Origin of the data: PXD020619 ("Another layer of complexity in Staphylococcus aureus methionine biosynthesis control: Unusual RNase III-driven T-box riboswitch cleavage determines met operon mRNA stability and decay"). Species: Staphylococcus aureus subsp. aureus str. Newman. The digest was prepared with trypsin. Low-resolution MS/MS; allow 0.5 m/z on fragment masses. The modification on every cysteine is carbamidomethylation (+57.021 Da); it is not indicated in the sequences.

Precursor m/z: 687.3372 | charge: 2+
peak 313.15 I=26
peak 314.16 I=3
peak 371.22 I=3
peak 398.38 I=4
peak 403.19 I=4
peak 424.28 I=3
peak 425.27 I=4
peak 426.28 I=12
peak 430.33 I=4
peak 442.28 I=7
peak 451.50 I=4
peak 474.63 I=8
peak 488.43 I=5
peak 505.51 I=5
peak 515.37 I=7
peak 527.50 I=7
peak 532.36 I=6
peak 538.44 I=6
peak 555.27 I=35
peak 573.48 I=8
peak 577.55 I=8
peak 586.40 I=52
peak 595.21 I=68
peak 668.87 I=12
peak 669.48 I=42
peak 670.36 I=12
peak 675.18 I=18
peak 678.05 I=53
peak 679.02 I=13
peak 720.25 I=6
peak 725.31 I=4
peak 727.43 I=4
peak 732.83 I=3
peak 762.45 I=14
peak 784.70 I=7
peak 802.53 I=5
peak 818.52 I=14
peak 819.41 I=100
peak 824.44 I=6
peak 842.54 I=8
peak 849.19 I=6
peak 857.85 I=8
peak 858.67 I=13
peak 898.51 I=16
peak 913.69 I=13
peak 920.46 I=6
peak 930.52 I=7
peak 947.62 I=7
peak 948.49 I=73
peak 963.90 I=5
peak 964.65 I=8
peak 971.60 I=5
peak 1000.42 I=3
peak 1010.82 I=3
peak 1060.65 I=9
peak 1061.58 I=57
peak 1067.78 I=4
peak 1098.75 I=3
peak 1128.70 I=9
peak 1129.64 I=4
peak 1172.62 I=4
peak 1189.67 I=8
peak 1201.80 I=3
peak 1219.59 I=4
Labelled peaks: 313.15 [b3], 398.38 [a4], 403.19 [y3], 426.28 [b4], 474.63 [y8++], 515.37 [y4-NH3], 527.50 [a5], 532.36 [y4], 538.44 [b5-NH3], 555.27 [b5], 586.40 [y10-H2O++], 595.21 [y10++], 678.05 [precursor-H2O++], 727.43 [b7], 762.45 [y6], 819.41 [y7], 824.44 [b8-H2O], 842.54 [b8], 930.52 [y8-H2O], 948.49 [y8], 971.60 [b9], 1061.58 [y9], 1172.62 [y10-NH3], 1189.67 [y10], 1219.59 [b11]
Possible peptides:
1) ALQIEGDDETFK[Label:13C(6)15N(2)] (confidence 99%)
Modifications: a heavy SILAC label on K12
Formula: C53[13C]6H92N12[15N]2O23
Mass error: -0.2 ppm
Bonds covered: 9 of 11
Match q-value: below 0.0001
Order taken from the database: A1-L2, T10-F11